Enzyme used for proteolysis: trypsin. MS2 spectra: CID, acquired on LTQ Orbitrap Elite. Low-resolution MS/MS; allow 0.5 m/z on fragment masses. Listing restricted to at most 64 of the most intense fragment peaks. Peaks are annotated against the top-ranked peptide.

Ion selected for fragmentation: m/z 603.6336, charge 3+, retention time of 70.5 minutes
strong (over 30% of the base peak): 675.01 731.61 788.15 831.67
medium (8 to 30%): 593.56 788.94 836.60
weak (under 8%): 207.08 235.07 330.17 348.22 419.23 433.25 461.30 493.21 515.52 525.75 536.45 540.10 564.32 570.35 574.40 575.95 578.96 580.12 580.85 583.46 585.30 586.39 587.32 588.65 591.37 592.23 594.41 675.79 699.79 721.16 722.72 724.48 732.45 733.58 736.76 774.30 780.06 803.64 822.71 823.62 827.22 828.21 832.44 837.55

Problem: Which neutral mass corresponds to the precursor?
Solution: 1807.879 Da; that is (m/z − 1.00728) times 3.

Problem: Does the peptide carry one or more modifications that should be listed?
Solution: No, none.

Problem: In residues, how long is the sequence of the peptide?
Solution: Length: 15 residues.

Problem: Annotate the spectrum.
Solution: [(536.45, "y9²⁺"), (593.56, "y10²⁺"), (675.01, "y11²⁺"), (731.61, "y12²⁺"), (788.15, "y13²⁺"), (525.75, "y13³⁺"), (831.67, "y14²⁺"), (235.07, "b2"), (348.22, "b3"), (461.30, "b4"), (330.17, "b3-H2O"), (207.08, "a2"), (433.25, "a4")]

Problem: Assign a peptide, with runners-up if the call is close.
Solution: {"FSILYNSFGFENKDK": "99%"}

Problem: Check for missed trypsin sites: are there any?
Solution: Cleavage was missed after K13, for a total of 1.

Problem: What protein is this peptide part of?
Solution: ABC transporter iron-family extracellular substrate-binding protein (yclQ, A0AB74QYT9), residues 214 to 228 (shared; other genes: 2).

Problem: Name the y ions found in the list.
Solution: y9, y10, y11, y12, y13 and y14.

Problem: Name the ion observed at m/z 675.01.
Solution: m/z 675.01: y11²⁺, the last 11 residues (YNSFGFENKDK), charge 2+.